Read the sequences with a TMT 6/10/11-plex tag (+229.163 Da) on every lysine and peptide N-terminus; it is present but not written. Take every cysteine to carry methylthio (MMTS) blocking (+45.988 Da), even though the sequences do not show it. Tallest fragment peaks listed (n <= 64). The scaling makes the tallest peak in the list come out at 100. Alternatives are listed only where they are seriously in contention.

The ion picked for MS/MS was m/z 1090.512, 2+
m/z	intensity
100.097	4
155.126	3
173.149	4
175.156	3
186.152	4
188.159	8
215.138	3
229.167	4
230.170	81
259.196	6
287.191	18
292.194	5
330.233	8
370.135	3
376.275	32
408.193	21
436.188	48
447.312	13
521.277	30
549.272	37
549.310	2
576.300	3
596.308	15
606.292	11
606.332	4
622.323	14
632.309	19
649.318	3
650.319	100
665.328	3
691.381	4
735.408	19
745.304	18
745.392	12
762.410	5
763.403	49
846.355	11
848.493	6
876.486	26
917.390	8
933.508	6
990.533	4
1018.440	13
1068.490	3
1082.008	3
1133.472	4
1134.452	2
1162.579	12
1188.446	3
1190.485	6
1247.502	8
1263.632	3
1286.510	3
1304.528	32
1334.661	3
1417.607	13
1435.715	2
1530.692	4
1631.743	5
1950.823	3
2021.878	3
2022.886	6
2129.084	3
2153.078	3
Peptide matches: {"GCITIIGGGDTATCCAK": 0.99}
Chemical formula: C82[13C]8H156N20[15N]2O27S6
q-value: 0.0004
Order not fixed by the main ion series: none
Peak assignments: 376.275 y_1 | 447.312 y_2 | 596.308 y_3 | 745.304 y_4 | 846.355 y_5 | 917.390 y_6 | 1018.440 y_7 | 1133.472 y_8 | 1190.485 y_9 | 1247.502 y_10 | 1304.528 y_11 | 1417.607 y_12 | 1530.692 y_13 | 1631.743 y_14 | 287.191 b_1 | 436.188 b_2 | 549.272 b_3 | 650.319 b_4 | 763.403 b_5 | 876.486 b_6 | 933.508 b_7 | 990.533 b_8 | 1162.579 b_10 | 1263.632 b_11 | 1334.661 b_12 | 1435.715 b_13 | 1286.510 y_11-H2O | 632.309 b_4-H2O | 745.392 b_5-H2O | 259.196 a_1 | 408.193 a_2 | 521.277 a_3 | 622.323 a_4 | 735.408 a_5 | 848.493 a_6 | 215.138 int. IT | 230.170 tag ion

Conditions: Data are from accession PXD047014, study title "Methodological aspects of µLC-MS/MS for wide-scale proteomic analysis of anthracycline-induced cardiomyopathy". In terms of species, the sample is from Oryctolagus cuniculus. Sample details: strain: New Zealand White; material: left ventricular myocardium; tmt channels: daunorubicin-treated and saline control, 3 animals each. Enzyme used for proteolysis: trypsin. Setup: Q Exactive, HCD.